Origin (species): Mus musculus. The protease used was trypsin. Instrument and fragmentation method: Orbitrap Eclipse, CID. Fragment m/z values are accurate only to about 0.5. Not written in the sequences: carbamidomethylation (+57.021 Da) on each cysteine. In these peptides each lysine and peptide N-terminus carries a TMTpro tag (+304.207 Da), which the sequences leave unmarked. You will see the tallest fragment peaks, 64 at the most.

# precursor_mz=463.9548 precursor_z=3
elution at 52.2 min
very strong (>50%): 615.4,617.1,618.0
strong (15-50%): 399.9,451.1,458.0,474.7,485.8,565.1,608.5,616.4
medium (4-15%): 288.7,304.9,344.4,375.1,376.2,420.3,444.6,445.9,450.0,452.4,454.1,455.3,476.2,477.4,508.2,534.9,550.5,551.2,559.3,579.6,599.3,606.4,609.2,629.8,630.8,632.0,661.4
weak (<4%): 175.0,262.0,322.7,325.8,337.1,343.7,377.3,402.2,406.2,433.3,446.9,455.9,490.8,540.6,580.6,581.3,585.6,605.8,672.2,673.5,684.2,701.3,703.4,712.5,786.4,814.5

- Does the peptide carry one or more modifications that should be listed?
  The answer is no.

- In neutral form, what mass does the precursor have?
  1388.843 Da, obtained as 3 × (m/z − 1.00728).

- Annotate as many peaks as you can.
  175.0 [y1]; 375.1 [y3]; 420.3 [b1]; 450.0 [b5-H2O++]; 458.0 [precursor-H2O+++]; 485.8 [y8++]; 565.1 [b7++]; 608.5 [b8++]; 814.5 [y7]

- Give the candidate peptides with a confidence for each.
  DRINIVLSR (secure, 99%)

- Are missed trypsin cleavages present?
  1 altogether: after R2.